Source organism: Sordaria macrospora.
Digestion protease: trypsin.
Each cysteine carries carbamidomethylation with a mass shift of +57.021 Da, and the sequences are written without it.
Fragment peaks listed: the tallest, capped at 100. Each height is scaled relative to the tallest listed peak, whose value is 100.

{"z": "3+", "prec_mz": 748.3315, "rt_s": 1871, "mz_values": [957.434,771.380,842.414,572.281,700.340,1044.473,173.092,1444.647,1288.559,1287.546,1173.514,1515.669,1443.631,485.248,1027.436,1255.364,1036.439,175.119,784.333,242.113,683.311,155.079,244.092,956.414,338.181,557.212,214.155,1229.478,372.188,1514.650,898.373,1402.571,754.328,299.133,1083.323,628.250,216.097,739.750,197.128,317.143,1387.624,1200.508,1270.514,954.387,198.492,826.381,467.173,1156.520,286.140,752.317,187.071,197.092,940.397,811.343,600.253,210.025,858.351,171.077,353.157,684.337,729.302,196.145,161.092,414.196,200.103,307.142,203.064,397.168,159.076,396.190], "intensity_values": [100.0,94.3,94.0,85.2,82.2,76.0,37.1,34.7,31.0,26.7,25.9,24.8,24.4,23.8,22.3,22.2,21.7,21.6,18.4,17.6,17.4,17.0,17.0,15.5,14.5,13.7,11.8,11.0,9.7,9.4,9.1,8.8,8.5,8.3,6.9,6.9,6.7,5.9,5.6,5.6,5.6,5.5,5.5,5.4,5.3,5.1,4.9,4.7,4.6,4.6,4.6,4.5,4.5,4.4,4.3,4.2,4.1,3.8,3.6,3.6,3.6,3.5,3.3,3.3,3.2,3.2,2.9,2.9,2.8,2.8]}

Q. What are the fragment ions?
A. y8 at 957.434 | y6 at 771.380 | y7 at 842.414 | y4 at 572.281 | y5 at 700.340 | y9 at 1044.473 | b2 at 173.092 | y13 13C at 1444.647 | y11 13C at 1288.559 | y11 at 1287.546 | y10 at 1173.514 | y13 at 1443.631 | y3 at 485.248 | y9-NH3 at 1027.436 | y1 at 175.119 | b3-H2O at 242.113 | y5-NH3 at 683.311 | b2-H2O at 155.079 | int(NE) at 244.092 | b11 at 956.414 | y2 at 338.181 | b4-H2O at 299.133 | int(QS) at 216.097 | b4 at 317.143 | y11-NH3 at 1270.514 | y15²⁺ at 826.381 | int(DA) at 187.071 | y8-NH3 at 940.397 | b13²⁺ at 600.253 | int(GSHA) at 353.157 | b8 at 729.302 | int(AQ) at 200.103 | int(SD) at 203.064 | int(DA-CO) at 159.076

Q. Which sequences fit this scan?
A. ATSGMGSHAGVNESDAAQSFYR (prob. 99%)